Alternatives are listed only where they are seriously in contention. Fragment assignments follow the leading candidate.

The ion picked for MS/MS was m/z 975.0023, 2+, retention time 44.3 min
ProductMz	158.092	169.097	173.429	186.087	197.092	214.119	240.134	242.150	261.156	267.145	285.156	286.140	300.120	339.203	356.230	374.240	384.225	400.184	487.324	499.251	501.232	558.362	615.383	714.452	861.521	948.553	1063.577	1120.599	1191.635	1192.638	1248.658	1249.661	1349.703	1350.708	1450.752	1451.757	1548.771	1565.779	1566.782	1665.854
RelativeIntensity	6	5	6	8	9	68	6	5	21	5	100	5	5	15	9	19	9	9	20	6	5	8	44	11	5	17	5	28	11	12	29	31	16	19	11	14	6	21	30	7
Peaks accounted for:
m/z 261.16: y2+
m/z 374.24: y3+
m/z 487.32: y4+
m/z 558.36: y5+
m/z 615.38: y6+
m/z 714.45: y7+
m/z 861.52: y8+
m/z 948.55: y9+
m/z 1063.58: y10+
m/z 1120.60: y11+
m/z 1191.64: y12+
m/z 1248.66: y13+
m/z 1349.70: y14+
m/z 1450.75: y15+
m/z 1565.78: y16+
m/z 214.12: b2+
m/z 285.16: b3+
m/z 384.23: b4+
m/z 499.25: b5+
m/z 356.23: y3-H2O+
m/z 197.09: b2-NH3+
m/z 267.15: b3-H2O+
m/z 158.09: int. NA-CO
m/z 186.09: int. NA
m/z 242.15: int. GAL
m/z 286.14: int. AVD
m/z 400.18: int. NAVD
m/z 1192.64: y12+ iso1
m/z 1249.66: y13+ iso1
m/z 1350.71: y14+ iso1
m/z 1451.76: y15+ iso1
m/z 1566.78: y16+ iso1
Best candidate: VNAVDTTGAGDSFVGALLNK (very strong)
Monoisotopic mass: 1947.9902 Da; Error: -0.1 ppm; Matched intensity: 92%; Bond coverage: 17 of 19; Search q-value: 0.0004

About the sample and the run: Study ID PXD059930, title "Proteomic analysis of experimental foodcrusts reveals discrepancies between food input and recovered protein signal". Digestion protease: trypsin. How were the spectra acquired? On Orbitrap Fusion, using HCD.